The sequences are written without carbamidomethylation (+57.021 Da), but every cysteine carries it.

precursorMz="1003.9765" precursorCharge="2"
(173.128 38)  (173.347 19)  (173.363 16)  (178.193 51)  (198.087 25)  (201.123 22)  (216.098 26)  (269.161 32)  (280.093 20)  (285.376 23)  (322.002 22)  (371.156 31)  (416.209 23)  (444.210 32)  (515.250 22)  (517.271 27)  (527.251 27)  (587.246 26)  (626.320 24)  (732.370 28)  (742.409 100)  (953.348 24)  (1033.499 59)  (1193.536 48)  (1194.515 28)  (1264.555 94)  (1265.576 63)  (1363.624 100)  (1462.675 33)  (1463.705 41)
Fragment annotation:
mz,ion
173.13,a2
198.09,int NT-H2O
201.12,b2
216.10,int NT
269.16,y2
416.21,b4
444.21,int NTEV
517.27,y4
527.25,b5-H2O
626.32,b6-H2O
732.37,y6
1033.50,y9
1193.54,y10
1264.56,y11
1363.62,y12
1462.68,y13
Proposed peptide: SINTEVVACSVDSQFTHL
P(correct): 0.99
Calculated mass: 2005.9415 Da
Cleavages seen: 10 of 17
Protein match: Peroxiredoxin-4 (PRDX4, Q13162)
Taxon: Homo sapiens
Order taken from the database: S1-I2, N3-T4, S10-D12, S13-Q14, F15-T16, H17-L18

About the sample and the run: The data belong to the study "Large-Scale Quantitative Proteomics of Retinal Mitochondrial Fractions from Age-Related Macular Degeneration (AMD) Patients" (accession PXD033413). Species of origin: Homo sapiens. Experimental condition: material: retinal pigment epithelium, organelle-enriched fraction; clinical group: early AMD (Minnesota Grading System stage 2). Protease for the digest: trypsin. The experiment used Orbitrap Fusion Lumos as its mass spectrometer.